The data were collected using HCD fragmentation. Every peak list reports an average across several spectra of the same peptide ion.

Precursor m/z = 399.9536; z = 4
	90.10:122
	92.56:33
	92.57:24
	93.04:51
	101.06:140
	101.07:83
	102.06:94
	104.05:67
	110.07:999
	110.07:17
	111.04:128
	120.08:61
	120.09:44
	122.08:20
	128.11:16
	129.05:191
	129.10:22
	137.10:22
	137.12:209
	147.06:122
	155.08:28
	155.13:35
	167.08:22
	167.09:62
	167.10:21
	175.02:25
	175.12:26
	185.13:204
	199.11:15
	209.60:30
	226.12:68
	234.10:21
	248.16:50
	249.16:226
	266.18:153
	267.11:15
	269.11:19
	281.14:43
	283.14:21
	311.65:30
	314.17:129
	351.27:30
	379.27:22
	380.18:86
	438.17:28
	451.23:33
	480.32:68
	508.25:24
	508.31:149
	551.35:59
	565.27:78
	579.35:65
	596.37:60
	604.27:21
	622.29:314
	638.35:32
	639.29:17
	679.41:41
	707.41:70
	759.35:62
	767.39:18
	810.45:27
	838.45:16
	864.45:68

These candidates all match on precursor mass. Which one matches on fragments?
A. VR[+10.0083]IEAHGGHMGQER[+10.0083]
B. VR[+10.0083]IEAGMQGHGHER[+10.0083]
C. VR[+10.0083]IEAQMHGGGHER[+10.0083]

VR[+10.0083]IEAQMHGGGHER[+10.0083], choice C. Number of matched b and y ions: 6 for A, 10 for B and 17 for C.

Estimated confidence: confident, 99%
Fragment assignments:
ion	m/z
immonium Q	101.07
immonium E	102.06
immonium M	104.05
immonium H	110.07
y1	185.13
y3 2+	226.12
b2-NH3	249.16
b2	266.18
int. HE	267.11
int. MH	269.11
y5 2+	283.14
y6 2+	311.65
y2	314.17
a3	351.27
b3	379.27
y7 2+	380.18
y3	451.23
a4	480.32
y4	508.25
b4	508.31
a5	551.35
y5	565.27
b5	579.35
y6	622.29
a6	679.41
b6	707.41
y7	759.35
a7	810.45
b7	838.45